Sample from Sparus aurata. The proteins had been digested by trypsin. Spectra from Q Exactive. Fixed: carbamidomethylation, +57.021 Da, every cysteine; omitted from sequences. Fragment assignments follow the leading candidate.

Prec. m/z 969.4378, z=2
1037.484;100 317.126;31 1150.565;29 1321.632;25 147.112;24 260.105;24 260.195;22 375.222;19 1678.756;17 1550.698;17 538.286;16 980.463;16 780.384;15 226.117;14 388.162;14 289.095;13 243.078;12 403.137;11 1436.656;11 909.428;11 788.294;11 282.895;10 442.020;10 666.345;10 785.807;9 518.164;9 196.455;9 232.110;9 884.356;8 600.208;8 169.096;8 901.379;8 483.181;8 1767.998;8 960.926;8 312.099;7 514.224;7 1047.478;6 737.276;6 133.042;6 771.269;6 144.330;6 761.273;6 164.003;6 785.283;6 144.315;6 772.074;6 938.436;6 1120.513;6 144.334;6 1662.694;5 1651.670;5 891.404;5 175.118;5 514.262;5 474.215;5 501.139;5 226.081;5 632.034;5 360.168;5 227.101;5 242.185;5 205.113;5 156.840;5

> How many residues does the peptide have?
Residue count: 18.

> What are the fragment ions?
y1 = 147.11, y2 = 260.20, y3 = 375.22, y4 = 538.29, y5 = 666.35, y6 = 780.38, y7 = 909.43, y8 = 980.46, y9 = 1037.48, y10 = 1150.57, y12 = 1321.63, y13 = 1436.66, y14 = 1550.70, y16 = 1678.76, b2 = 260.11, b3 = 317.13, b4 = 388.16, b8 = 788.29, b9 = 901.38, y2-H2O = 242.19, b6-NH3 = 600.21, b8-NH3 = 771.27, b9-NH3 = 884.36, a2 = 232.11, a4 = 360.17, precursor-NH3²⁺ = 960.93, int(CGA) = 289.10, int(CGAN) = 403.14, imm C(cam) = 133.04

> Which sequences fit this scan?
VCGANDGNIGAENQYDIK
Posterior probability: 99%

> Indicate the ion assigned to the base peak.
Identity of m/z 1037.484: y9 - the last 9 residues (GAENQYDIK), charge 1+.